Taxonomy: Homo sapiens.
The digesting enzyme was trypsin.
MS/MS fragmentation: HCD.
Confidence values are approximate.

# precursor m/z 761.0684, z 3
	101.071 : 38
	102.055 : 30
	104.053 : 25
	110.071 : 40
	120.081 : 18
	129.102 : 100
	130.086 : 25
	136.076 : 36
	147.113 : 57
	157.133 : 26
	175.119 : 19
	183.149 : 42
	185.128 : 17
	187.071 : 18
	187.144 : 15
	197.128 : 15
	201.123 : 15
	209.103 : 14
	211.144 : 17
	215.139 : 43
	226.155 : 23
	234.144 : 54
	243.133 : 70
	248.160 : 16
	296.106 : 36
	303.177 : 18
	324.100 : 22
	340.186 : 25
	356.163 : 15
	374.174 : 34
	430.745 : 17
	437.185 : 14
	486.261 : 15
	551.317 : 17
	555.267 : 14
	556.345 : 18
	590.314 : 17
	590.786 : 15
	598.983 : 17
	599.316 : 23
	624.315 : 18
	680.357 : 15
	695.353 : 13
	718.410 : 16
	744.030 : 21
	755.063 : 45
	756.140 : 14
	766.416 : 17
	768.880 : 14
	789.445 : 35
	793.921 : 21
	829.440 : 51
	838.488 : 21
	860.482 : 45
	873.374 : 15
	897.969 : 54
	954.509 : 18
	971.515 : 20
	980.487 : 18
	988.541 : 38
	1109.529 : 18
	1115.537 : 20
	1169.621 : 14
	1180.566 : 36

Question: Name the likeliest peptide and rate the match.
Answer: ELMLHAADVEALQAAKEQVSK [99%]

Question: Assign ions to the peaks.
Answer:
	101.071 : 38 Q immonium
	102.055 : 30 a(1)
	104.053 : 25 M immonium
	110.071 : 40 H immonium
	120.081 : 18 ?
	129.102 : 100 y(1)-18
	130.086 : 25 y(1)-17
	136.076 : 36 ?
	147.113 : 57 y(1)
	157.133 : 26 AL-28 internal
	175.119 : 19 ?
	183.149 : 42 ?
	185.128 : 17 AL internal
	187.071 : 18 AD internal
	187.144 : 15 ?
	197.128 : 15 ?
	201.123 : 15 ?
	209.103 : 14 HA internal
	211.144 : 17 ?
	215.139 : 43 a(2)
	226.155 : 23 ?
	234.144 : 54 y(2)
	243.133 : 70 b(2)
	248.160 : 16 ?
	296.106 : 36 ?
	303.177 : 18 ?
	324.100 : 22 ?
	340.186 : 25 ?
	356.163 : 15 b(3)-18
	374.174 : 34 b(3)
	430.745 : 17 y(8)^2
	437.185 : 14 ?
	486.261 : 15 y(9)-17^2
	551.317 : 17 y(10)^2
	555.267 : 14 b(10)^2
	556.345 : 18 ?
	590.314 : 17 y(5)
	590.786 : 15 b(11)^2
	598.983 : 17 ?
	599.316 : 23 ?
	624.315 : 18 b(5)
	680.357 : 15 y(19)^3
	695.353 : 13 b(6)
	718.410 : 16 y(6)
	744.030 : 21 ?
	755.063 : 45 p-18^3
	756.140 : 14 ?
	766.416 : 17 ?
	768.880 : 14 ?
	789.445 : 35 y(7)
	793.921 : 21 y(15)^2
	829.440 : 51 y(16)^2
	838.488 : 21 ?
	860.482 : 45 y(8)
	873.374 : 15 ?
	897.969 : 54 y(17)^2
	954.509 : 18 y(18)^2
	971.515 : 20 y(9)-17
	980.487 : 18 b(9)
	988.541 : 38 y(9)
	1109.529 : 18 b(10)
	1115.537 : 20 ?
	1169.621 : 14 ?
	1180.566 : 36 b(11)